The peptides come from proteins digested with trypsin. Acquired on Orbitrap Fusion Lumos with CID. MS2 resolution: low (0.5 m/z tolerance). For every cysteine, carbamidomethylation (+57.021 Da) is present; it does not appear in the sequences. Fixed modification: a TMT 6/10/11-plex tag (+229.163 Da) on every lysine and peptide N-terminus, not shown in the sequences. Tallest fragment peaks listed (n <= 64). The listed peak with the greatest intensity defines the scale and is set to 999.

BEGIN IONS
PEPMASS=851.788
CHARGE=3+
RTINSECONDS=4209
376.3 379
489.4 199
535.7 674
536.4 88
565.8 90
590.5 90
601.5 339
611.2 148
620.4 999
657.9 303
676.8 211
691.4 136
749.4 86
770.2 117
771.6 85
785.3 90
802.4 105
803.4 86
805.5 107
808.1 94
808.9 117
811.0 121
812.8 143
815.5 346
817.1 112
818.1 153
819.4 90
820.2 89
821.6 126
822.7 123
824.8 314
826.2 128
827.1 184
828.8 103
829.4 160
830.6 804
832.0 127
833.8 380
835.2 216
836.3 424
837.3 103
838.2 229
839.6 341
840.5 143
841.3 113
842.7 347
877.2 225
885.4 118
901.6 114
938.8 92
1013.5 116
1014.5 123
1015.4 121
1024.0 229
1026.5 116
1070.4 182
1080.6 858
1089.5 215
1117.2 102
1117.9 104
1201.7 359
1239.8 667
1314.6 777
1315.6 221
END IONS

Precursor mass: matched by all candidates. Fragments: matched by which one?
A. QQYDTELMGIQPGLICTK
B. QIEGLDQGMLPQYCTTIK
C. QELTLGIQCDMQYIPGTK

QIEGLDQGMLPQYCTTIK, choice B. Number of matched b and y ions: 2 for A, 16 for B and 2 for C.

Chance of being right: 99%
What each peak is:
376.3	y1+
489.4	y2+
590.5	y3+
601.5	b9++
620.4	y8++
657.9	b10++
676.8	y9++
691.4	y4+
826.2	y12-H2O++
835.2	y12++
885.4	b6+
1013.5	b7+
1014.5	y6+
1024.0	b16-H2O++
1080.6	b17-H2O++
1201.7	b9+
1239.8	y8+
1314.6	b10+
1315.6	b10+ isotope